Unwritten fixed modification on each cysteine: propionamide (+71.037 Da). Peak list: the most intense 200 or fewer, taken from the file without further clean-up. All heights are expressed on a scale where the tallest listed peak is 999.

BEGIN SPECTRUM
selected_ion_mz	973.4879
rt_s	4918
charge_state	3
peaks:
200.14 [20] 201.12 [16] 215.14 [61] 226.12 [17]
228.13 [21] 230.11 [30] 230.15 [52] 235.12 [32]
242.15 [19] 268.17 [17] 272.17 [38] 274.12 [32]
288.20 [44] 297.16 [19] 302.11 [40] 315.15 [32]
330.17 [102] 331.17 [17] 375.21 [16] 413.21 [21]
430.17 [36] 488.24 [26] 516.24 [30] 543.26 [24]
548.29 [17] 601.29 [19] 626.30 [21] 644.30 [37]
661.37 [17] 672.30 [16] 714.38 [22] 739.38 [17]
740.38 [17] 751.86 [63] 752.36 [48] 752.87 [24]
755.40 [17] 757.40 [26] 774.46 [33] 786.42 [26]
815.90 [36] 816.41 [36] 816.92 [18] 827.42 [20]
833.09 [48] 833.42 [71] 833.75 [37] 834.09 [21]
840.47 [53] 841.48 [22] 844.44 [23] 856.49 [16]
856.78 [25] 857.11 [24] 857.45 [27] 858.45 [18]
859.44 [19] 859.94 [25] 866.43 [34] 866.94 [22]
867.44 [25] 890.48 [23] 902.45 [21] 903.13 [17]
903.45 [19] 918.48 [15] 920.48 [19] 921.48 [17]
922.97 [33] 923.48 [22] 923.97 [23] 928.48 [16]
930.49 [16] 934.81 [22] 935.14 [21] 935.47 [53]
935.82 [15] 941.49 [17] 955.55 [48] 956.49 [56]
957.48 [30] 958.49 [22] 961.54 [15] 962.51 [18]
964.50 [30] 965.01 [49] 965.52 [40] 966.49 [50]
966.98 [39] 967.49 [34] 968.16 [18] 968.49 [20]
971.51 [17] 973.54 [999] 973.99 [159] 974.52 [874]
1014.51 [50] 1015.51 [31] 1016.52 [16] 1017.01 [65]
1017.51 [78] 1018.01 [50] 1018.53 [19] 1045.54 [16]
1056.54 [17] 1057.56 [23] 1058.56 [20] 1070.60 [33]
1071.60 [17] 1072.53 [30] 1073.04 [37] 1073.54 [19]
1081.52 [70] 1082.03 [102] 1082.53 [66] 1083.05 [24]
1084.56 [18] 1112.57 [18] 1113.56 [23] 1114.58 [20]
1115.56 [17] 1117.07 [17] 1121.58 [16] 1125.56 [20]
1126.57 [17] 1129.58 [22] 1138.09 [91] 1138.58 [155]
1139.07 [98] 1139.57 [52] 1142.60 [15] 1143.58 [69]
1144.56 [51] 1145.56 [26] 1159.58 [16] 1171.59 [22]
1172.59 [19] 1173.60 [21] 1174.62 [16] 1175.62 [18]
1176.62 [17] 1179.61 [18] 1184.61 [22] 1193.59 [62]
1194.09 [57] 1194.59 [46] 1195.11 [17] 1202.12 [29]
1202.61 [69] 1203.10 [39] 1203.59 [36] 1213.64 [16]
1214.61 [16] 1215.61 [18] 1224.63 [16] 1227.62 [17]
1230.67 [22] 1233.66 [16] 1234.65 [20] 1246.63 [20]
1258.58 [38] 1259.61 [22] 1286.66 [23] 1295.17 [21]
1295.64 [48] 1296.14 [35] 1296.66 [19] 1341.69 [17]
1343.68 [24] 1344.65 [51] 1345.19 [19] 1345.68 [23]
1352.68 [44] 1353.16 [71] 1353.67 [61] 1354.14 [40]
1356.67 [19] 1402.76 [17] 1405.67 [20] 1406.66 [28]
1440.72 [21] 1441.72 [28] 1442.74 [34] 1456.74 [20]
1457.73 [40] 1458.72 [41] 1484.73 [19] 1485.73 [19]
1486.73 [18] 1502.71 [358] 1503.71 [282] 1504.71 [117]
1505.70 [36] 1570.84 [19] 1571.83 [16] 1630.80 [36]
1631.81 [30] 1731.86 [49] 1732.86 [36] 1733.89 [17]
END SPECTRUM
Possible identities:
  TLDWQLETSITKPFDECGGTTHVLR (confidence 99%)
Mods: only the fixed ones
Chemical formula: C128H200N34O42S
Monoisotopic mass: 2917.4280 Da
Share of listed intensity explained: 35%
Backbone bonds with an ion: 17 of 24
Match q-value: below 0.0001
Species: Homo sapiens
Order taken from the database: T1-L2, G18-V23, L24-R25
Explained peaks: internal-SI (201.12), b2 (215.14), internal-TK (230.15), internal-QL (242.15), internal-DW-CO (274.12), y2 (288.20), internal-DW (302.11), internal-WQ (315.15), b3 (330.17), b3 M+1 (331.17), internal-DWQ (430.17), b4 (516.24), internal-LDWQ (543.26), b5-H2O (626.30), b5 (644.30), b6-H2O (739.38), y13++ (751.86), y13++ M+1 (752.36), b6 (757.40), y14++ (815.90), y14++ M+1 (816.41), y14++ M+2 (816.92), y8 (840.47), y8 M+1 (841.48), y15++ (866.43), y16++ (922.97), y17++ (966.49), y9 (1014.51), y9 M+1 (1015.51), y9 M+2 (1016.52), y18++ (1017.01), y18++ M+1 (1017.51), y18++ M+2 (1018.01), y19-H2O++ (1072.53), y19-H2O++ M+1 (1073.04), y19-H2O++ M+2 (1073.54), y19++ (1081.52), y19++ M+1 (1082.03), y19++ M+2 (1082.53), y10-H2O (1125.56), y10-H2O M+1 (1126.57), y20-NH3++ (1129.58), y20++ (1138.09), y10 (1143.58), y21-NH3++ (1193.59), y21-NH3++ M+1 (1194.09), y21-NH3++ M+2 (1194.59), y21++ (1202.12), y11 (1258.58), y23-H2O++ (1343.68), y23++ (1352.68), y12 (1405.67), y13 (1502.71), y13 M+1 (1503.71), y13 M+2 (1504.71), y14 (1630.80), y14 M+1 (1631.81), y15 (1731.86), y15 M+1 (1732.86)

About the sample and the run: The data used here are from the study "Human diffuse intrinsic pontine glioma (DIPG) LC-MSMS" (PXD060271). Material from Homo sapiens was analysed. The study examines how H3.3K27M oncohistones drive CREB5/ID1 expression to sustain stem-like states in diffuse intrinsic pontine glioma (DIPG) cells, and how CREB5 works with the chromatin remodeler BRG1. This dataset is an anti-Flag immunoprecipitation mass spectrometry experiment in DIPG cells, comparing a Flag-tagged bait with an empty vector control. Digest: trypsin. The fragmentation method was HCD, and the measurements were made on Q Exactive HF.